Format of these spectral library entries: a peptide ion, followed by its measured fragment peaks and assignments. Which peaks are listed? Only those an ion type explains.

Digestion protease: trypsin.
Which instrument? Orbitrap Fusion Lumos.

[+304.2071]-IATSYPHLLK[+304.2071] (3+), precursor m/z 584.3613
110.071 ... 336 (immonium H)
136.075 ... 381 (immonium Y)
207.124 ... 239 (int(PH-CO))
235.118 ... 403 (int(PH))
305.214 ... 147 (cleaved tag)
390.302 ... 105 (a1+)
407.776 ... 160 (y4++)
418.298 ... 430 (b1+)
451.319 ... 727 (y1+)
456.302 ... 149 (y5++)
489.335 ... 152 (b2+)
537.797 ... 348 (b7++)
564.403 ... 999 (y2+)
590.382 ... 214 (b3+)
659.404 ... 410 (b4-H2O+)
677.414 ... 723 (b4+)
677.488 ... 620 (y3+)
812.482 ... 208 (a5+)
814.548 ... 213 (y4+)
822.464 ... 282 (b5-H2O+)
840.477 ... 762 (b5+)
911.599 ... 172 (y5+)
Reliability: very high

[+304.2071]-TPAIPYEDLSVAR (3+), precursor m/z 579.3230
136.075 ... 37 (immonium Y)
175.118 ... 73 (y1+)
229.129 ... 31 (y2-NH3+)
233.128 ... 254 (int(PY-CO))
246.156 ... 31 (y2+)
261.122 ... 110 (int(PY))
293.112 ... 21 (int(YE))
305.213 ... 38 (cleaved tag)
345.224 ... 26 (y3+)
378.266 ... 34 (a1+)
390.165 ... 55 (int(PYE))
406.261 ... 482 (b1+)
408.138 ... 26 (int(YED))
415.229 ... 14 (y4-NH3+)
432.255 ... 111 (y4+)
505.192 ... 87 (int(PYED))
525.265 ... 86 (y9++)
545.339 ... 267 (y5+)
546.354 ... 247 (a3+)
574.351 ... 999 (b3+)
659.440 ... 123 (a4+)
660.366 ... 197 (y6+)
687.434 ... 311 (b4+)
771.394 ... 39 (y7-H2O+)
789.407 ... 358 (y7+)
934.458 ... 14 (y8-H2O+)
952.470 ... 353 (y8+)
1031.513 ... 18 (y9-H2O+)
1032.508 ... 19 (y9-H2O+ iso1)
1049.523 ... 369 (y9+)
Reliability: very high